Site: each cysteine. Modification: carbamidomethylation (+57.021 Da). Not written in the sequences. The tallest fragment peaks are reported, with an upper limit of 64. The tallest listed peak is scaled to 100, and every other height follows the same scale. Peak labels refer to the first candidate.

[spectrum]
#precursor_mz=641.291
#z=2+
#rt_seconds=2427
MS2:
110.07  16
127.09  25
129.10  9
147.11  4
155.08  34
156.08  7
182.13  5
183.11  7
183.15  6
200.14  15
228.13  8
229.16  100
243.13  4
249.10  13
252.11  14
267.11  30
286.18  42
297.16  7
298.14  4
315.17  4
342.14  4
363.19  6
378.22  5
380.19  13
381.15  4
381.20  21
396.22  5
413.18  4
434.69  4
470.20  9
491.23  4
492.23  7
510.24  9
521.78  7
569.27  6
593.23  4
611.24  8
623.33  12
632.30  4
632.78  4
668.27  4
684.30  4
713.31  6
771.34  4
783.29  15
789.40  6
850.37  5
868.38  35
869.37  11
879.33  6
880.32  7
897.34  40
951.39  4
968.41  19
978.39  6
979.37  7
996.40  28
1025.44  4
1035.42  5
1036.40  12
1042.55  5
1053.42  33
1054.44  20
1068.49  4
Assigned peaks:
* 229.16 = y2 +PL
* 286.18 = y3 +G
* 252.11 = b2 +HN
* 381.15 = b3 +E
* 611.24 = b5 +ET
* 668.27 = b6 +G
* 783.29 = b7 +D
* 897.34 = b8 +N
* 996.40 = b9 +V
* 1053.42 = b10 +G
* 593.23 = b5-H2O
* 879.33 = b8-H2O
* 880.32 = b8-NH3
* 978.39 = b9-H2O
* 979.37 = b9-NH3
* 1035.42 = b10-H2O
* 1036.40 = b10-NH3
* 968.41 = a9
* 1025.44 = a10
* 127.09 = internal GP-CO
* 155.08 = internal GP
* 110.07 = imm(H)
Top hit: HNEETGDNVGPL
Chance of being right: 99%
Matched intensity: 55% | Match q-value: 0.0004 | From protein: Uncharacterized protein LOC541492 (zgc:110843, Q58EB0) | Location: 103-114 | Cleavage: one end was not made by the enzyme | Stretches of unproven order: H1-N2, E4-T5, P11-L12

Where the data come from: Sample: Danio rerio. Recorded for this sample: material: gut; genotype: wild type. Digested with trypsin. Instrument = Orbitrap Exploris 480; fragmentation = HCD.